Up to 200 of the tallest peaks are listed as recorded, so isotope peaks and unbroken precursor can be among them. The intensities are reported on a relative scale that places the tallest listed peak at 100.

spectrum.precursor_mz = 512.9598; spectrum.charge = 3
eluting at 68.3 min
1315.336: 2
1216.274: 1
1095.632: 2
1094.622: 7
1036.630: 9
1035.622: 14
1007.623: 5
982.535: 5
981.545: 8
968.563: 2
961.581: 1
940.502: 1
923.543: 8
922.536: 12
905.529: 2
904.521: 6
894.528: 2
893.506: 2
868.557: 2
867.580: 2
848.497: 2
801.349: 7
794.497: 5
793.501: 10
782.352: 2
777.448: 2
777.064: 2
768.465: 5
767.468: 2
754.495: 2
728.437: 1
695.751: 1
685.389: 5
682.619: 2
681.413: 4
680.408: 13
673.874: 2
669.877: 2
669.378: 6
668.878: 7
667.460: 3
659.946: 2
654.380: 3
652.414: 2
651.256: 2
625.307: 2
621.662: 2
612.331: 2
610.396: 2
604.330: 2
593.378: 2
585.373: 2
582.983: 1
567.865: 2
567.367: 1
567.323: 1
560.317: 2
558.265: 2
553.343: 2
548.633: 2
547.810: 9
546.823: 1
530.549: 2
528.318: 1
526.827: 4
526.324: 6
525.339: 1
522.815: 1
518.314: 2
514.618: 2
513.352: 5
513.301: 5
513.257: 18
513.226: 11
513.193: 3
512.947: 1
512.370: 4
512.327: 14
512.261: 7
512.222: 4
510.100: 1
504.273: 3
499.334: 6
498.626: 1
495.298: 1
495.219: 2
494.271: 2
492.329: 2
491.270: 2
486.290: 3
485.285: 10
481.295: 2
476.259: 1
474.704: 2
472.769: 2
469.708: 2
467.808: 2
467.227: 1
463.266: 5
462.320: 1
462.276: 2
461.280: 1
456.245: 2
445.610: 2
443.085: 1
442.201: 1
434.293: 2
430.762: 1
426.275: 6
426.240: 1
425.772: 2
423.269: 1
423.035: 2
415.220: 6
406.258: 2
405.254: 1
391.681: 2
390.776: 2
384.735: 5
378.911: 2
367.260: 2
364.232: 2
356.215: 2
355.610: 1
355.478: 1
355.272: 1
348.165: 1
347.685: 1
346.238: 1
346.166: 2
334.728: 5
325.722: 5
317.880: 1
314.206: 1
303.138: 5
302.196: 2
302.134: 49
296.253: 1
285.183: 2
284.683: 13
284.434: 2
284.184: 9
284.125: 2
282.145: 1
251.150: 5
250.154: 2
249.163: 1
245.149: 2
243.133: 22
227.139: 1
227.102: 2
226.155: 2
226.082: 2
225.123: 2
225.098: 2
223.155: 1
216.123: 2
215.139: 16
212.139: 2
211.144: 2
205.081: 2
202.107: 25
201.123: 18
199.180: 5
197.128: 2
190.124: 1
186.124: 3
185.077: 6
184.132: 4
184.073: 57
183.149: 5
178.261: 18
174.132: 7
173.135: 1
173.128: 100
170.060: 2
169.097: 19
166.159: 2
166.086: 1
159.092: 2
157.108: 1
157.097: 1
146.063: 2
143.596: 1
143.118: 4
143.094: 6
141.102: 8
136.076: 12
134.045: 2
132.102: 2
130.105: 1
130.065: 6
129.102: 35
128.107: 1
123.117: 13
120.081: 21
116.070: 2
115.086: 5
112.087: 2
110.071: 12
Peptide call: SLIELSTKLHLPAD (90%)
Molecular formula: C69H117N17O22; Mass error: +1.1 ppm; Bonds covered: 8 of 13; Protein: Neurosecretory protein VGF (VGF, O15240); Measured neutral mass: 1535.858 Da; Stretches of unproven order: S1-L2, S6-H10
Marked peaks:
y1+ +D: 134.045
y2+ +A: 205.081
y3+ +P: 302.134
y4+ +L: 415.220
y9+: 981.545
y9++: 491.270
y10+ +L: 1094.622
y10++: 547.810
y11++ +E: 612.331
y12++ +I: 668.878
b2+ +SL: 201.123
b3+ +I: 314.206
y3-H2O+: 284.125
b9-NH3+: 968.563
a2+: 173.128
int(LHL): 364.232
int(KLHL): 492.329
imm. H: 110.071
a2+ 13C: 174.132
y3+ 13C: 303.138
y12++ 13C: 669.378
y12++ 13C2: 669.877
y10+ 13C: 1095.632

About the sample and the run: The specimen is from Homo sapiens. Recorded for this sample: material: brain tumor tissue; clinical group: medulloblastoma; extract: HLA class II immunoprecipitation (Tü39 and L243). Undigested sample; no protease applied. Spectra were recorded on Orbitrap Fusion Lumos using HCD fragmentation.